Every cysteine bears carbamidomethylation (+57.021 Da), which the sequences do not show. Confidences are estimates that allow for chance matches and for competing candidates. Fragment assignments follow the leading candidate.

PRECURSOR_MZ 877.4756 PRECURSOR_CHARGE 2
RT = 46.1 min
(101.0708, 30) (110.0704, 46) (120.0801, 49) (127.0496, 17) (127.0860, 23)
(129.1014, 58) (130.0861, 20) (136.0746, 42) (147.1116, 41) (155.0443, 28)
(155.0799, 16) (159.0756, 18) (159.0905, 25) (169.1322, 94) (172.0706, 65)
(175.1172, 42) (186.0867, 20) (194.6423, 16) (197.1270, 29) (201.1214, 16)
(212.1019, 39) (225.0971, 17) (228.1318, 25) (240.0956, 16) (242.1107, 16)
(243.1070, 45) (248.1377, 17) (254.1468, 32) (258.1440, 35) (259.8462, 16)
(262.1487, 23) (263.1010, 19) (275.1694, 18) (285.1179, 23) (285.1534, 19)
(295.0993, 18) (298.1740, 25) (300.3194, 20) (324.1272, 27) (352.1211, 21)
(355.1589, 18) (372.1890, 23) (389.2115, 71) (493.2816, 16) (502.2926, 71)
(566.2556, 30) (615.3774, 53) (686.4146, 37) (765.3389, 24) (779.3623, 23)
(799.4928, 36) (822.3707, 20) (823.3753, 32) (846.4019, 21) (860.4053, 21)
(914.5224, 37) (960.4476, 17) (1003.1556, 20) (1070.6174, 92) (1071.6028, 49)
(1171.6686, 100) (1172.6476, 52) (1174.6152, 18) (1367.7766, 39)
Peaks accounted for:
* 147.1116 = y1 +K
* 275.1694 = y2 +Q
* 389.2115 = y3 +N
* 502.2926 = y4 +L
* 615.3774 = y5 +L
* 686.4146 = y6 +A
* 799.4928 = y7 +L
* 914.5224 = y8 +D
* 1070.6174 = y10 +GV
* 1171.6686 = y11 +T
* 1367.7766 = y13 +PV
* 172.0706 = b2 +GN
* 243.1070 = b3 +A
* 129.1014 = y1-H2O
* 130.0861 = y1-NH3
* 258.1440 = y2-NH3
* 372.1890 = y3-NH3
* 155.0443 = b2-NH3
* 225.0971 = b3-H2O
* 566.2556 = b7-NH3
* 127.0860 = internal GP-CO
* 155.0799 = internal GP
* 159.0756 = internal AS
* 169.1322 = internal PV-CO
* 186.0867 = internal NA
* 197.1270 = internal PV
* 201.1214 = internal VT
* 228.1318 = internal LN
* 242.1107 = internal SGP
* 254.1468 = internal GPV
* 298.1740 = internal PVT
* 101.0708 = Imm-Q
Candidate: GNASGPVTGVDLALLNQK
Posterior probability: 99%
PTMs: none | Elemental formula: C75H128N22O26 | Monoisotopic mass: 1752.9370 Da | Bonds covered: 13 of 17 | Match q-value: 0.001 | Observed mass: 1752.937 Da | Cleavage: one end was not made by the enzyme | Stretches of unproven order: G1-N2, S4-G5, P6-V7, G9-V10

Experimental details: Enzymatic digestion was performed using trypsin. What were the spectra measured on? Q Exactive HF-X.